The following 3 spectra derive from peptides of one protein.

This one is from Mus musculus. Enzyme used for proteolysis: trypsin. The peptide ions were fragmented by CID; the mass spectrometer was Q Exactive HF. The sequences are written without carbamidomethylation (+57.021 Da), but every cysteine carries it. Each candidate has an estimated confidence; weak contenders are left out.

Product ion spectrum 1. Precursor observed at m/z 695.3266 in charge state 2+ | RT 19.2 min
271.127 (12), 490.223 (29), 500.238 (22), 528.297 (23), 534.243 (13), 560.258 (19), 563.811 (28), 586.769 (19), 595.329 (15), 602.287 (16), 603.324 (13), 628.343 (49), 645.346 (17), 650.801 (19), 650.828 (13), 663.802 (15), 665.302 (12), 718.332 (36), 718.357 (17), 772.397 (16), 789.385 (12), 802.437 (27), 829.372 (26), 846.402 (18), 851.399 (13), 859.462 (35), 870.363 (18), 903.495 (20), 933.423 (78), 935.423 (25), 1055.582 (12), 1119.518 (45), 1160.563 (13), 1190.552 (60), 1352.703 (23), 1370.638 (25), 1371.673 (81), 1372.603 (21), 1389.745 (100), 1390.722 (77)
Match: AQAWSQDIAEDR
Confidence: almost certain, 99%
Explained peaks: y4+ at 490.223 | y9++ at 560.258 | y10-H2O++ at 586.769 | y11-H2O++ at 650.801 | y6+ at 718.332 | y7-NH3+ at 829.372 | y7+ at 846.402 | y8+ at 933.423 | y9+ at 1119.518 | y10+ at 1190.552

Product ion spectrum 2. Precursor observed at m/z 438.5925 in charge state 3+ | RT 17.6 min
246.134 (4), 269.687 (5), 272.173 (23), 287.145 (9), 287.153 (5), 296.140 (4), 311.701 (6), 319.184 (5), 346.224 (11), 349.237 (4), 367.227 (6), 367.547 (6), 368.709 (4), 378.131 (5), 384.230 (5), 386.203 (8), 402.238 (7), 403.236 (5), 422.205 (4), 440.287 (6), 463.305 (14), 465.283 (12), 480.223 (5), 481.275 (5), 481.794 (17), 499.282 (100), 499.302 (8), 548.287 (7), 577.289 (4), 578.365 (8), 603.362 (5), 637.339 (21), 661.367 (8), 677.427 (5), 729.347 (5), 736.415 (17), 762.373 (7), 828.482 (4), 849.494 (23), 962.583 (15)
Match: LTHLLVHVEPR
Confidence: almost certain, 99%
Explained peaks: y2+ at 272.173 | y6++ at 368.709 | int(HLLV) at 463.305 | b4+ at 465.283 | y8++ at 481.794 | b5+ at 578.365 | y5+ at 637.339 | b6+ at 677.427 | y6+ at 736.415 | y7+ at 849.494 | y8+ at 962.583

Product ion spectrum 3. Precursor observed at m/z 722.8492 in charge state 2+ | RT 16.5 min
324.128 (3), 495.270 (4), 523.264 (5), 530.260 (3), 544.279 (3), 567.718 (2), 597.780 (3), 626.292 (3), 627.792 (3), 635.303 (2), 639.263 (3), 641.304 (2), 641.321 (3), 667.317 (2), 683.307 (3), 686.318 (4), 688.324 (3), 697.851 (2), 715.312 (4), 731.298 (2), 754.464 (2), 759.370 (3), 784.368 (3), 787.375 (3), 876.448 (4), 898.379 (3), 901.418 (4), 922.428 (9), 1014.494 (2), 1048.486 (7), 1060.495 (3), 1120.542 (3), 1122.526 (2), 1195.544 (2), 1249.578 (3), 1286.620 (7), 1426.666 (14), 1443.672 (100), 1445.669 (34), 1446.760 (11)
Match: GTINHYTNFYSK
Confidence: almost certain, 99%
Explained peaks: a5+ at 495.270 | b5+ at 523.264 | y4+ at 544.279 | y10-NH3++ at 635.303 | y6+ at 759.370 | b7+ at 787.375 | b8+ at 901.418 | y7+ at 922.428 | b9+ at 1048.486 | y10+ at 1286.620

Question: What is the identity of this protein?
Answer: Cullin-7 (Cul7, Q8VE73).